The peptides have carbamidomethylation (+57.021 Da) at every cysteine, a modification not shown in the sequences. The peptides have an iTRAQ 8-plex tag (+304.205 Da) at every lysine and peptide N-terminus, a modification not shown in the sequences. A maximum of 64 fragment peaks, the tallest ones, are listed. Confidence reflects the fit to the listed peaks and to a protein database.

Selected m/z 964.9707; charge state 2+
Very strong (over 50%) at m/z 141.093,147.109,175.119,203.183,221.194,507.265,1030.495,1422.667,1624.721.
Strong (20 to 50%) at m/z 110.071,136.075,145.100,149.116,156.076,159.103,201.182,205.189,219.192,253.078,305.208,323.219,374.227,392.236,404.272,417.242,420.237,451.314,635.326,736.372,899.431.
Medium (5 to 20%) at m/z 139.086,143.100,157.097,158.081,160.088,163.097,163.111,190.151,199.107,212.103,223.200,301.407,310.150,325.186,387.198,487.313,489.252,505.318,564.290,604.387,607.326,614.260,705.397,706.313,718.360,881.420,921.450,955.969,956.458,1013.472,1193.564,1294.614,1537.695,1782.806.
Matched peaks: 136.08 immonium Y, 175.12 y1, 325.19 int. PNL, 417.24 y3, 489.25 b2-H2O, 507.27 b2, 564.29 b3, 614.26 int. PNLCE, 635.33 b4, 706.31 y5, 718.36 b5-H2O, 736.37 b5, 881.42 b6-H2O, 899.43 b6, 955.97 p-H2O++, 956.46 p-NH3++, 1013.47 y8-NH3, 1030.50 y8, 1193.56 y9, 1294.61 y10, 1422.67 y12, 1537.70 y13
Candidate peptides:
#1 SDGATYPNLCELER 99%
Mass error: +0.8 ppm | Protein: Kazal-type serine proteinase inhibitor 2 (C7M84_018493, A0A423SHI2) | Species: Penaeus vannamei | Peptide ends: one end was not made by the enzyme | Order not fixed by the main ion series: P7-L9, C10-E11, L12-E13

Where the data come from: Material from Penaeus vannamei was analysed. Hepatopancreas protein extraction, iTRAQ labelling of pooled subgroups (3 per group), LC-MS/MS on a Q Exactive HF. Experimental condition: material: hepatopancreas; treatment: white spot syndrome virus infection; time: 12 h post infection. The proteins were cleaved with trypsin. Instrument of acquisition: Q Exactive HF.